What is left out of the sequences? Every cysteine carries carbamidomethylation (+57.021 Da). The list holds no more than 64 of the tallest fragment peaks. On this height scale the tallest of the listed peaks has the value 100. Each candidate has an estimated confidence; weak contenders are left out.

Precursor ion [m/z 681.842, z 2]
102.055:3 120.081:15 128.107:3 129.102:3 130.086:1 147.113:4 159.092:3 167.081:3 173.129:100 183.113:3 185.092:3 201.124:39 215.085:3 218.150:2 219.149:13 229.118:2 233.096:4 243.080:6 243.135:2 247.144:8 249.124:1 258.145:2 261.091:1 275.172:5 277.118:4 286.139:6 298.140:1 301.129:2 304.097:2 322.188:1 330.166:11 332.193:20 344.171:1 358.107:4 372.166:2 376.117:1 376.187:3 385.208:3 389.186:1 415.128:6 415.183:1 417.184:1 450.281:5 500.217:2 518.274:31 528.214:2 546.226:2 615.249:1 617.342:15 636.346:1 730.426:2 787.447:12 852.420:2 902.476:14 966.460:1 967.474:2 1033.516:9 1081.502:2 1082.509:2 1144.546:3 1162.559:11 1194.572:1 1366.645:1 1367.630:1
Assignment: SIEMDGLVWGGAK
ID confidence: 0.99
Alternatives: none
PTMs: none | Molecular formula: C60H95N15O19S | Share of listed intensity explained: 78% | Bonds covered: 11 of 12 | Neutral mass: 1361.669 Da | Order taken from the database: S1-I2
Explained peaks:
imm. E 102.055
y1-H2O 129.102
y1-NH3 130.086
y1 147.113
imm. W 159.092
a2 173.129
b2-H2O 183.113
b2 201.124
y2 218.150
int. EM-CO 233.096
int. EM-H2O 243.080
int. IE 243.135
y3-NH3 258.145
int. EM 261.091
y3 275.172
int. DGL 286.139
int. WGG 301.129
int. MDG 304.097
b3 330.166
y4 332.193
int. EMD-H2O 358.107
int. WGGA 372.166
int. EMD 376.117
int. DGLV 385.208
int. MDGL 417.184
y5 518.274
b6-H2O 615.249
y6 617.342
y7 730.426
y8 787.447
y9 902.476
y10 1033.516
y11-H2O 1144.546
y11 1162.559
Probably mixed in: VFEVSLGDLNNSEADFRK, charge 3, m/z 680.67; its peaks: b2 247.144, b3 376.187, y3 450.281, y5 636.346, y7 852.420, y8 966.460

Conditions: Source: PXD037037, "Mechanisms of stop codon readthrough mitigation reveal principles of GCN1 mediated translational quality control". Organisms in this study: Caenorhabditis elegans and Homo sapiens. Proteins were proteolysed with trypsin. Spectra were recorded on Q Exactive HF using HCD fragmentation.